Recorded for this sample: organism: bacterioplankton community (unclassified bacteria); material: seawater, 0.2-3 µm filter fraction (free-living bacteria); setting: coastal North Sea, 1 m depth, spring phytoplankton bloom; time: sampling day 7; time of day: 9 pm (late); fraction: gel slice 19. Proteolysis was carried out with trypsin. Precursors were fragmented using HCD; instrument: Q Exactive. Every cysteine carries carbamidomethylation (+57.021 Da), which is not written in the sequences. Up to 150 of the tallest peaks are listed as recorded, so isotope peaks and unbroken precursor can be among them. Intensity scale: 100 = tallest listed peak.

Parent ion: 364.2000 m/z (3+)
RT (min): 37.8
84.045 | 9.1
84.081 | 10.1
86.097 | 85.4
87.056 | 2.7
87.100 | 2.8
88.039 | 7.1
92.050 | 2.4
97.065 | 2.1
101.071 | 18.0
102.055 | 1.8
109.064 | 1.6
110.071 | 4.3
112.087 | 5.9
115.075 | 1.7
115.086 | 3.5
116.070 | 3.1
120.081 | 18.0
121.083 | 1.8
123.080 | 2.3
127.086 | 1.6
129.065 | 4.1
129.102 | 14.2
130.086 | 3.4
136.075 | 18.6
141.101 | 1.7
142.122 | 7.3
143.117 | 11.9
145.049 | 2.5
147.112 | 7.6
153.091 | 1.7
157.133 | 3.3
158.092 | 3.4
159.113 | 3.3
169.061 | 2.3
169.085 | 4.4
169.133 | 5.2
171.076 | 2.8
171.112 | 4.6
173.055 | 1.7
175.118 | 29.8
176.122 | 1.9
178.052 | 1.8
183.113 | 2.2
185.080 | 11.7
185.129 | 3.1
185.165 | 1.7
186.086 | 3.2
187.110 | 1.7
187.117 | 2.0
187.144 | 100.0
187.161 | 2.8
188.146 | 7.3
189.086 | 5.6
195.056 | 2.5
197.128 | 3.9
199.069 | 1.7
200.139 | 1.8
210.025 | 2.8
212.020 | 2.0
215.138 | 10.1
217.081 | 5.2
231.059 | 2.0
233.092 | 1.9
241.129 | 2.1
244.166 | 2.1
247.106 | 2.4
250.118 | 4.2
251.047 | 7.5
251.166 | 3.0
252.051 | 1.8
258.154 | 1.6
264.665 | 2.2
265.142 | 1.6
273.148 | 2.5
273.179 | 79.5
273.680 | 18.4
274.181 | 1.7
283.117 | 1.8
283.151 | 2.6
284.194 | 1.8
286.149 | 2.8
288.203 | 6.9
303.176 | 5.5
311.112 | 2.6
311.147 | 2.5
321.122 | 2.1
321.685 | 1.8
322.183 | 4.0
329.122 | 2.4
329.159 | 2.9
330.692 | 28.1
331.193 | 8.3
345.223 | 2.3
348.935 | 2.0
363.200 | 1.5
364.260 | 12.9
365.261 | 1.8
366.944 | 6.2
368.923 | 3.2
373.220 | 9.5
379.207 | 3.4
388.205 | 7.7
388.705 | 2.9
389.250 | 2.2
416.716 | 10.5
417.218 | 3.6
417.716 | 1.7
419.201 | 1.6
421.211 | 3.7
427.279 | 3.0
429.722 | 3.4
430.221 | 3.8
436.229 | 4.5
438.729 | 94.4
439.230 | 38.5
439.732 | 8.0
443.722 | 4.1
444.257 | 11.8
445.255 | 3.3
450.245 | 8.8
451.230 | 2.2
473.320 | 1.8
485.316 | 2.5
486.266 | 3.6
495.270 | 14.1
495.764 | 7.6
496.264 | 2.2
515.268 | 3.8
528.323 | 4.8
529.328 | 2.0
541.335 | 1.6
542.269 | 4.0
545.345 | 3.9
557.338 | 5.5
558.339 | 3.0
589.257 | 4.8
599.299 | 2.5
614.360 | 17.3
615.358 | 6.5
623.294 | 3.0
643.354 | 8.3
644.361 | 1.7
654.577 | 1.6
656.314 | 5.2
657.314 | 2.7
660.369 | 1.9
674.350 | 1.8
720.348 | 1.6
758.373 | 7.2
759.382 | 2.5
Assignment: TITDDTRIR
Confidence: 0.99
Alternatives: -
Formula: C44H79N15O17 | Cleavages seen: 7 of 8 | Measured neutral mass: 1089.578 Da | Residues whose order the peaks leave open: T6-R7
Ions assigned: 175.118 (y1), 288.203 (y2), 545.345 (y4), 273.179 (y4^2), 330.692 (y5^2), 388.205 (y6^2), 438.729 (y7^2), 495.270 (y8^2), 215.138 (b2), 158.092 (y1-NH3), 427.279 (y3-NH3), 528.323 (y4-NH3), 264.665 (y4-NH3^2), 643.354 (y5-NH3), 321.685 (y5-H2O^2), 758.373 (y6-NH3), 429.722 (y7-H2O^2), 486.266 (y8-H2O^2), 197.128 (b2-H2O), 187.144 (a2), 189.086 (int. TD-CO), 199.069 (int. TD-H2O), 217.081 (int. TD), 231.059 (int. DD), 258.154 (int. TR), 86.097 (immonium L/I), 88.039 (immonium D), 112.087 (immonium R-NH3), 87.100 (immonium L/I 13C), 176.122 (y1 13C), 188.146 (a2 13C), 273.680 (y4^2 13C), 274.181 (y4^2 13C2), 331.193 (y5^2 13C), 388.705 (y6^2 13C), 439.230 (y7^2 13C), 439.732 (y7^2 13C2), 529.328 (y4-NH3 13C), 644.361 (y5-NH3 13C), 759.382 (y6-NH3 13C)